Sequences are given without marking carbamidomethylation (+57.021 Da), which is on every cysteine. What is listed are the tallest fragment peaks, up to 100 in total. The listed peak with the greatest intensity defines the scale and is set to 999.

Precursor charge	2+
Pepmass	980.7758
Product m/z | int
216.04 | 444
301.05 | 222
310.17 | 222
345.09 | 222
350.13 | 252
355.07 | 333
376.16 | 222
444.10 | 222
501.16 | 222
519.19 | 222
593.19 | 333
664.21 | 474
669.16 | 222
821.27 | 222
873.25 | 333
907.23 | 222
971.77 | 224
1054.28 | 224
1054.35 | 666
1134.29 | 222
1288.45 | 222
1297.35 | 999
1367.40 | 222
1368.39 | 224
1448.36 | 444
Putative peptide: Y[Phospho]GEYAYY[Phospho]EY[Phospho]EY[Phospho]K
Conf.: 40%
Other candidates: YGEY[Phospho]AYY[Phospho]EY[Phospho]EY[Phospho]K (35%)
Precursor neutral mass: 1959.537 Da
Fragment annotation (best match):
* 216.04 = a1
* 301.05 = b2
* 519.19 = y3
* 664.21 = b5
* 873.25 = y5-H2O
* 971.77 = precursor-H2O^2
* 1134.29 = y6
* 1297.35 = y7
* 1368.39 = y8

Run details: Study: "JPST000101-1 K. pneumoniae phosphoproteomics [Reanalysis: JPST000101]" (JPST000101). The biological source of the sample is Klebsiella pneumoniae. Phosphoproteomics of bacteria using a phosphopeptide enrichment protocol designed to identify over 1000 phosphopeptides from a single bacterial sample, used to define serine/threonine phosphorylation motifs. The sample: extract: phosphopeptide enrichment. Digestion protease: trypsin. The data come from TripleTOF 5600.